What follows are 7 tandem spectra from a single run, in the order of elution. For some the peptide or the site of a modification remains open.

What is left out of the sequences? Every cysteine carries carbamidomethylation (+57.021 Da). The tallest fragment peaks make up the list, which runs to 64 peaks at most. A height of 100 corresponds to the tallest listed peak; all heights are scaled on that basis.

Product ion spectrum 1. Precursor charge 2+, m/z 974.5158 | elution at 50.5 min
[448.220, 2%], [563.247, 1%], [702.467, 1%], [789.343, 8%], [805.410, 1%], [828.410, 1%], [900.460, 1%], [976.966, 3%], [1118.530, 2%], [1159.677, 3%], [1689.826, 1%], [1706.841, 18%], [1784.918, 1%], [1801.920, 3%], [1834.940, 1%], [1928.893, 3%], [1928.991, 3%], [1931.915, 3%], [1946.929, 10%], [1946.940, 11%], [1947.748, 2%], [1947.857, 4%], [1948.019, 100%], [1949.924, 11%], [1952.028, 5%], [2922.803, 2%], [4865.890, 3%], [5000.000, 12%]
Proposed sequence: LKPHLLSQEIPEDWDK
Estimated confidence: likely
Alternative assignments: LKPHLLTQDLPEDWDK (unlikely)
Annotation (top candidate):
[448.220, 2%] (y3), [563.247, 1%] (y4), [702.467, 1%] (b6), [789.343, 8%] (y6), [805.410, 1%] (?), [828.410, 1%] (?), [900.460, 1%] (?), [976.966, 3%] (?), [1118.530, 2%] (?), [1159.677, 3%] (b10), [1689.826, 1%] (y14-NH3), [1706.841, 18%] (y14), [1784.918, 1%] (?), [1801.920, 3%] (b15), [1834.940, 1%] (y15), [1928.893, 3%] (?), [1928.991, 3%] (?), [1931.915, 3%] (?), [1946.929, 10%] (?), [1946.940, 11%] (?), [1947.748, 2%] (?), [1947.857, 4%] (?), [1948.019, 100%] (precursor), [1949.924, 11%] (?), [1952.028, 5%] (?), [2922.803, 2%] (?), [4865.890, 3%] (?), [5000.000, 12%] (?)

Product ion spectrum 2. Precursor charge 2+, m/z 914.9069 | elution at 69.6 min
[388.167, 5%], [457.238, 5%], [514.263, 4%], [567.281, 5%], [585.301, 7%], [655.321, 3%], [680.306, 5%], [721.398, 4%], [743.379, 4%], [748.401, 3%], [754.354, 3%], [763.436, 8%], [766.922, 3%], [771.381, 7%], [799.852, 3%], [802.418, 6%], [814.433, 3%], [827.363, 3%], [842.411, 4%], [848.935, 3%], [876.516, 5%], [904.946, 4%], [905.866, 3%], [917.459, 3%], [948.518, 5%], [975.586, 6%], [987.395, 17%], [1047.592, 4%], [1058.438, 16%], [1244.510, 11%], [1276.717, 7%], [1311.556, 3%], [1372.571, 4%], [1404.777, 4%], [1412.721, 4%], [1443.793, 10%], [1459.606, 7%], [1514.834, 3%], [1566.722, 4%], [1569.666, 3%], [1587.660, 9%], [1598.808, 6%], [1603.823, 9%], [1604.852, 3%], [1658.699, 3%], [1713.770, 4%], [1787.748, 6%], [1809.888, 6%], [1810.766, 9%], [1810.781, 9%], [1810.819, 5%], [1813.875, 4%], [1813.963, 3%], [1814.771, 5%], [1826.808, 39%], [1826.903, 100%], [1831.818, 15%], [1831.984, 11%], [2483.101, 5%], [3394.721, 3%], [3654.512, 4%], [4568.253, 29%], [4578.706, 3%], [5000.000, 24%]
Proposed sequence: GLAQSGAWACFDEFNR
Estimated confidence: confident
Annotation:
[388.167, 5%] (?), [457.238, 5%] (b5), [514.263, 4%] (b6), [567.281, 5%] (b7-H2O), [585.301, 7%] (b7), [655.321, 3%] (?), [680.306, 5%] (y5), [721.398, 4%] (?), [743.379, 4%] (a8), [748.401, 3%] (?), [754.354, 3%] (b8-NH3), [763.436, 8%] (?), [766.922, 3%] (?), [771.381, 7%] (b8), [799.852, 3%] (?), [802.418, 6%] (?), [814.433, 3%] (?), [827.363, 3%] (y6), [842.411, 4%] (b9), [848.935, 3%] (?), [876.516, 5%] (?), [904.946, 4%] (?), [905.866, 3%] (?), [917.459, 3%] (?), [948.518, 5%] (?), [975.586, 6%] (?), [987.395, 17%] (y7), [1047.592, 4%] (?), [1058.438, 16%] (y8), [1244.510, 11%] (y9), [1276.717, 7%] (?), [1311.556, 3%] (?), [1372.571, 4%] (y11), [1404.777, 4%] (?), [1412.721, 4%] (?), [1443.793, 10%] (?), [1459.606, 7%] (y12), [1514.834, 3%] (?), [1566.722, 4%] (?), [1569.666, 3%] (y13-H2O), [1587.660, 9%] (y13), [1598.808, 6%] (?), [1603.823, 9%] (?), [1604.852, 3%] (?), [1658.699, 3%] (y14), [1713.770, 4%] (?), [1787.748, 6%] (?), [1809.888, 6%] (?), [1810.766, 9%] (?), [1810.781, 9%] (?), [1810.819, 5%] (?), [1813.875, 4%] (?), [1813.963, 3%] (?), [1814.771, 5%] (?), [1826.808, 39%] (?), [1826.903, 100%] (?), [1831.818, 15%] (?), [1831.984, 11%] (?), [2483.101, 5%] (?), [3394.721, 3%] (?), [3654.512, 4%] (?), [4568.253, 29%] (?), [4578.706, 3%] (?), [5000.000, 24%] (?)

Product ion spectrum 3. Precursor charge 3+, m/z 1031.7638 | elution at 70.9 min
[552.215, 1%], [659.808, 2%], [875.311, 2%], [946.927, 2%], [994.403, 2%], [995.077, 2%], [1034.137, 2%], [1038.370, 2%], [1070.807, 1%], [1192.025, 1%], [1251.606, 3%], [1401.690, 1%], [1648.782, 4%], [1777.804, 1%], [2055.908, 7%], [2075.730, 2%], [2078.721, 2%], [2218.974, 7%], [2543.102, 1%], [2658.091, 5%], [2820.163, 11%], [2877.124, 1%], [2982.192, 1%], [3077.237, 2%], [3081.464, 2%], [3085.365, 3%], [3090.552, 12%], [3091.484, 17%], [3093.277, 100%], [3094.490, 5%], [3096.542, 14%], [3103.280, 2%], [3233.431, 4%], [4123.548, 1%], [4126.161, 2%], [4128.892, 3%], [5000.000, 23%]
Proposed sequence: ICYDCYYYDEPNWPCDKFTVADAK
Estimated confidence: probable
Annotation:
[552.215, 1%] (b4), [659.808, 2%] (?), [875.311, 2%] (b6), [946.927, 2%] (y16++), [994.403, 2%] (?), [995.077, 2%] (?), [1034.137, 2%] (?), [1038.370, 2%] (b7), [1070.807, 1%] (?), [1192.025, 1%] (?), [1251.606, 3%] (y11), [1401.690, 1%] (?), [1648.782, 4%] (y14), [1777.804, 1%] (?), [2055.908, 7%] (y17), [2075.730, 2%] (?), [2078.721, 2%] (?), [2218.974, 7%] (y18), [2543.102, 1%] (?), [2658.091, 5%] (?), [2820.163, 11%] (y22), [2877.124, 1%] (?), [2982.192, 1%] (?), [3077.237, 2%] (?), [3081.464, 2%] (?), [3085.365, 3%] (?), [3090.552, 12%] (?), [3091.484, 17%] (?), [3093.277, 100%] (precursor), [3094.490, 5%] (?), [3096.542, 14%] (?), [3103.280, 2%] (?), [3233.431, 4%] (?), [4123.548, 1%] (?), [4126.161, 2%] (?), [4128.892, 3%] (?), [5000.000, 23%] (?)

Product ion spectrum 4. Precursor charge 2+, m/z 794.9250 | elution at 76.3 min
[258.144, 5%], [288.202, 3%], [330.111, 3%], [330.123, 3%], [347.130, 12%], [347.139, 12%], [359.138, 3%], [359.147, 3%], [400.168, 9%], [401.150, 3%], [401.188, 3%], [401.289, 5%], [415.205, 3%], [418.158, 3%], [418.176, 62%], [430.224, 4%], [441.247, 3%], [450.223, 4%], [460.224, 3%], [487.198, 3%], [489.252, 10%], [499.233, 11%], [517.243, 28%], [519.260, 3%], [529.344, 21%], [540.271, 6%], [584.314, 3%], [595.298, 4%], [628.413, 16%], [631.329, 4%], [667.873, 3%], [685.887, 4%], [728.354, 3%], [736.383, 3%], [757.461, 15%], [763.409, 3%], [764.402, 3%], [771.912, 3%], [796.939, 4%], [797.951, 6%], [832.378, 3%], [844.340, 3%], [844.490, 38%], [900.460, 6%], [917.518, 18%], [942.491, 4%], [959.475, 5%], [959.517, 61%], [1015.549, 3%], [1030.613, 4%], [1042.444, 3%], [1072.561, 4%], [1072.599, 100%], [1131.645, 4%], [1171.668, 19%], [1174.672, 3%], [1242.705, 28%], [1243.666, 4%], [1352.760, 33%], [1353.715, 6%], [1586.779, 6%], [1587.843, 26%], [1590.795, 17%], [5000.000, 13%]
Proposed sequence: SMQAVLDSEVQLLR
Estimated confidence: confident
Annotation:
[258.144, 5%] (?), [288.202, 3%] (y2), [330.111, 3%] (b3-NH3), [330.123, 3%] (?), [347.130, 12%] (?), [347.139, 12%] (b3), [359.138, 3%] (?), [359.147, 3%] (?), [400.168, 9%] (b4-H2O), [401.150, 3%] (b4-NH3), [401.188, 3%] (?), [401.289, 5%] (y3), [415.205, 3%] (?), [418.158, 3%] (?), [418.176, 62%] (b4), [430.224, 4%] (?), [441.247, 3%] (?), [450.223, 4%] (?), [460.224, 3%] (?), [487.198, 3%] (?), [489.252, 10%] (a5), [499.233, 11%] (b5-H2O), [517.243, 28%] (b5), [519.260, 3%] (?), [529.344, 21%] (y4), [540.271, 6%] (?), [584.314, 3%] (?), [595.298, 4%] (?), [628.413, 16%] (y5), [631.329, 4%] (?), [667.873, 3%] (?), [685.887, 4%] (y12++), [728.354, 3%] (?), [736.383, 3%] (?), [757.461, 15%] (y6), [763.409, 3%] (?), [764.402, 3%] (?), [771.912, 3%] (?), [796.939, 4%] (?), [797.951, 6%] (?), [832.378, 3%] (?), [844.340, 3%] (?), [844.490, 38%] (y7), [900.460, 6%] (?), [917.518, 18%] (?), [942.491, 4%] (y8-NH3), [959.475, 5%] (?), [959.517, 61%] (y8), [1015.549, 3%] (?), [1030.613, 4%] (?), [1042.444, 3%] (?), [1072.561, 4%] (?), [1072.599, 100%] (y9), [1131.645, 4%] (?), [1171.668, 19%] (y10), [1174.672, 3%] (?), [1242.705, 28%] (y11), [1243.666, 4%] (?), [1352.760, 33%] (y12-H2O), [1353.715, 6%] (?), [1586.779, 6%] (?), [1587.843, 26%] (?), [1590.795, 17%] (?), [5000.000, 13%] (?)

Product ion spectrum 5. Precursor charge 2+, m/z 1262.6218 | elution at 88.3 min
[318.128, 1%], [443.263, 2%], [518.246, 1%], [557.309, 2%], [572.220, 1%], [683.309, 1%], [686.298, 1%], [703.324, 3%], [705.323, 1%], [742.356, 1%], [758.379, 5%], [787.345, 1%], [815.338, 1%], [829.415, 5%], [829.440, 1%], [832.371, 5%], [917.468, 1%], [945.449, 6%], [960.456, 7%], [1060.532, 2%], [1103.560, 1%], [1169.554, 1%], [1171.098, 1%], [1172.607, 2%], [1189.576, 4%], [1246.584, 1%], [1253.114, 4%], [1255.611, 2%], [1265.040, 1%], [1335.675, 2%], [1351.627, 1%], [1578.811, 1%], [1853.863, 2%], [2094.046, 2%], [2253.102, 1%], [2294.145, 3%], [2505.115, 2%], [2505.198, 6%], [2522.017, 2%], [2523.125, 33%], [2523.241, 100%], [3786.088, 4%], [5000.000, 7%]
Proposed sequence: MWISNAEISGVYLVMANSNPTVK
Estimated confidence: probable
Annotation:
[318.128, 1%] (b2), [443.263, 2%] (?), [518.246, 1%] (b4), [557.309, 2%] (?), [572.220, 1%] (?), [683.309, 1%] (?), [686.298, 1%] (b6-NH3), [703.324, 3%] (b6), [705.323, 1%] (?), [742.356, 1%] (?), [758.379, 5%] (?), [787.345, 1%] (?), [815.338, 1%] (b7-NH3), [829.415, 5%] (?), [829.440, 1%] (?), [832.371, 5%] (b7), [917.468, 1%] (?), [945.449, 6%] (b8), [960.456, 7%] (?), [1060.532, 2%] (y10), [1103.560, 1%] (?), [1169.554, 1%] (?), [1171.098, 1%] (?), [1172.607, 2%] (?), [1189.576, 4%] (?), [1246.584, 1%] (?), [1253.114, 4%] (?), [1255.611, 2%] (?), [1265.040, 1%] (?), [1335.675, 2%] (?), [1351.627, 1%] (b12), [1578.811, 1%] (?), [1853.863, 2%] (?), [2094.046, 2%] (y20), [2253.102, 1%] (?), [2294.145, 3%] (?), [2505.115, 2%] (?), [2505.198, 6%] (?), [2522.017, 2%] (?), [2523.125, 33%] (?), [2523.241, 100%] (?), [3786.088, 4%] (?), [5000.000, 7%] (?)

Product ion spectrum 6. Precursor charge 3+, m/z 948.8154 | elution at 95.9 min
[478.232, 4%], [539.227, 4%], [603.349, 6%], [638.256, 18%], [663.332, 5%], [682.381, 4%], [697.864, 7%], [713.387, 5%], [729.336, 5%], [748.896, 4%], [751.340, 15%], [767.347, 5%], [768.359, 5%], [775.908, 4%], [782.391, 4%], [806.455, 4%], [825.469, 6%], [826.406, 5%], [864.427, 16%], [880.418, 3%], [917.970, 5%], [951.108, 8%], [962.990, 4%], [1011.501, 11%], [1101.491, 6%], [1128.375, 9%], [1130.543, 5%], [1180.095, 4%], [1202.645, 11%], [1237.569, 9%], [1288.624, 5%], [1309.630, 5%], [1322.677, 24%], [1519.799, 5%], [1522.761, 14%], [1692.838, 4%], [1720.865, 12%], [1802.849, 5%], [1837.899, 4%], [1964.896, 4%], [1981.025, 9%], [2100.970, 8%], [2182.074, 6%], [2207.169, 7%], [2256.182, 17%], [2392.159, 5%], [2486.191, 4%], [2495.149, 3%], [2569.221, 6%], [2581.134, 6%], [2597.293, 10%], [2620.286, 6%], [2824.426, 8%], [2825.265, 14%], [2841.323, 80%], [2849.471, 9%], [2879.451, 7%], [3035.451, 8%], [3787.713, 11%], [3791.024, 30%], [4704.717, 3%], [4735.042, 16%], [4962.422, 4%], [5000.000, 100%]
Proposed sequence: IIDLQFLHSYYEPTLFILCESSR
Estimated confidence: probable
Annotation:
[478.232, 4%] (y4), [539.227, 4%] (?), [603.349, 6%] (?), [638.256, 18%] (y5), [663.332, 5%] (?), [682.381, 4%] (?), [697.864, 7%] (?), [713.387, 5%] (b6-NH3), [729.336, 5%] (?), [748.896, 4%] (?), [751.340, 15%] (y6), [767.347, 5%] (?), [768.359, 5%] (?), [775.908, 4%] (?), [782.391, 4%] (?), [806.455, 4%] (?), [825.469, 6%] (?), [826.406, 5%] (?), [864.427, 16%] (y7), [880.418, 3%] (y14-H2O++), [917.970, 5%] (?), [951.108, 8%] (?), [962.990, 4%] (?), [1011.501, 11%] (y8), [1101.491, 6%] (?), [1128.375, 9%] (?), [1130.543, 5%] (?), [1180.095, 4%] (?), [1202.645, 11%] (?), [1237.569, 9%] (?), [1288.624, 5%] (?), [1309.630, 5%] (y21++), [1322.677, 24%] (y11), [1519.799, 5%] (?), [1522.761, 14%] (b12), [1692.838, 4%] (?), [1720.865, 12%] (b14), [1802.849, 5%] (?), [1837.899, 4%] (?), [1964.896, 4%] (?), [1981.025, 9%] (b16), [2100.970, 8%] (?), [2182.074, 6%] (?), [2207.169, 7%] (b18), [2256.182, 17%] (?), [2392.159, 5%] (?), [2486.191, 4%] (y20-NH3), [2495.149, 3%] (?), [2569.221, 6%] (?), [2581.134, 6%] (?), [2597.293, 10%] (?), [2620.286, 6%] (?), [2824.426, 8%] (?), [2825.265, 14%] (?), [2841.323, 80%] (?), [2849.471, 9%] (?), [2879.451, 7%] (?), [3035.451, 8%] (?), [3787.713, 11%] (?), [3791.024, 30%] (?), [4704.717, 3%] (?), [4735.042, 16%] (?), [4962.422, 4%] (?), [5000.000, 100%] (?)

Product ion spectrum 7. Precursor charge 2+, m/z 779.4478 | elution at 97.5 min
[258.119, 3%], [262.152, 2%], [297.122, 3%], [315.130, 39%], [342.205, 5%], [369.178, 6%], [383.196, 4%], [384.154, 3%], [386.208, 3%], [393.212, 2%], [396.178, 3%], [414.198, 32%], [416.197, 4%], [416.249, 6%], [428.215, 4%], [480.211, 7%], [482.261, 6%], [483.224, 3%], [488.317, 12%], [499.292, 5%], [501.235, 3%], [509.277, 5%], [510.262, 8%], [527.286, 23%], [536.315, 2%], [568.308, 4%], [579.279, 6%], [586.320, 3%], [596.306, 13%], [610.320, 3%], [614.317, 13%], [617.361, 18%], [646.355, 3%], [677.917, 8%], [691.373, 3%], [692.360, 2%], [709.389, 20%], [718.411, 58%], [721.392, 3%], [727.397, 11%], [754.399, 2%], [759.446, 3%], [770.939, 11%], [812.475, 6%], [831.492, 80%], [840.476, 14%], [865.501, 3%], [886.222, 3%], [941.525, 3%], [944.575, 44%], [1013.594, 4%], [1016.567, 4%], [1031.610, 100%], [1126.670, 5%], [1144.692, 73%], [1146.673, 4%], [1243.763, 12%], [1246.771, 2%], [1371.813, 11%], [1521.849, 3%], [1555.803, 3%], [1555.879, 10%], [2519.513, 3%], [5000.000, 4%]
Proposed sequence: GEQVLSILTELLSR
Estimated confidence: confident
Annotation:
[258.119, 3%] (?), [262.152, 2%] (y2), [297.122, 3%] (b3-H2O), [315.130, 39%] (b3), [342.205, 5%] (?), [369.178, 6%] (?), [383.196, 4%] (?), [384.154, 3%] (?), [386.208, 3%] (?), [393.212, 2%] (?), [396.178, 3%] (?), [414.198, 32%] (b4), [416.197, 4%] (?), [416.249, 6%] (y7++), [428.215, 4%] (?), [480.211, 7%] (?), [482.261, 6%] (?), [483.224, 3%] (?), [488.317, 12%] (y4), [499.292, 5%] (?), [501.235, 3%] (?), [509.277, 5%] (b5-H2O), [510.262, 8%] (b5-NH3), [527.286, 23%] (b5), [536.315, 2%] (?), [568.308, 4%] (?), [579.279, 6%] (?), [586.320, 3%] (a6), [596.306, 13%] (b6-H2O), [610.320, 3%] (?), [614.317, 13%] (b6), [617.361, 18%] (y5), [646.355, 3%] (?), [677.917, 8%] (?), [691.373, 3%] (?), [692.360, 2%] (?), [709.389, 20%] (b7-H2O), [718.411, 58%] (y6), [721.392, 3%] (?), [727.397, 11%] (b7), [754.399, 2%] (?), [759.446, 3%] (?), [770.939, 11%] (precursor-NH3++), [812.475, 6%] (?), [831.492, 80%] (y7), [840.476, 14%] (b8), [865.501, 3%] (?), [886.222, 3%] (?), [941.525, 3%] (b9), [944.575, 44%] (y8), [1013.594, 4%] (y9-H2O), [1016.567, 4%] (?), [1031.610, 100%] (y9), [1126.670, 5%] (y10-H2O), [1144.692, 73%] (y10), [1146.673, 4%] (?), [1243.763, 12%] (y11), [1246.771, 2%] (?), [1371.813, 11%] (y12), [1521.849, 3%] (?), [1555.803, 3%] (?), [1555.879, 10%] (?), [2519.513, 3%] (?), [5000.000, 4%] (?)

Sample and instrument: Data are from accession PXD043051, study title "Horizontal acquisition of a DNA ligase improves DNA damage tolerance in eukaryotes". Species of origin: Adineta vaga. Experimental condition: material: whole animal soluble protein extract. enzyme=trypsin. Instrument = timsTOF Pro.